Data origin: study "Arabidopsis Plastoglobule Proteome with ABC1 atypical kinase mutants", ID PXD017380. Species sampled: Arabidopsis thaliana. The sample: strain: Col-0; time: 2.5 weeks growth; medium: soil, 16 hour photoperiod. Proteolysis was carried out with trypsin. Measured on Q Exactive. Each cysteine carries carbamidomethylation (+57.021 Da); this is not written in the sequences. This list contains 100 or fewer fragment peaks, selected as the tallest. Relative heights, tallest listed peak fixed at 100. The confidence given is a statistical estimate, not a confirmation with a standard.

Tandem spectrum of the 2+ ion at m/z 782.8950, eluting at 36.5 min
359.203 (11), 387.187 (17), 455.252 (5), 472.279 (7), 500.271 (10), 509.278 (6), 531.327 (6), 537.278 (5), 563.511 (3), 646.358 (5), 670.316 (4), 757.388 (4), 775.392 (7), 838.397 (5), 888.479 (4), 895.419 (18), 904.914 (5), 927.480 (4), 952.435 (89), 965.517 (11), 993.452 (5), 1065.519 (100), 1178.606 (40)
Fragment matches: b4 (387.187); a5 (472.279); b5 (500.271); y7 (838.397); y8 (895.419); y9 (952.435); y10 (1065.519); y11 (1178.606)
Suggested sequence: GTDIILGGNAEFMAR (confidence 90%)
Modified residues: none; Chemical formula: C67H109N19O22S; Precursor error: +2.5 ppm; Backbone bonds with an ion: 5 of 14; Precursor neutral mass: 1563.775 Da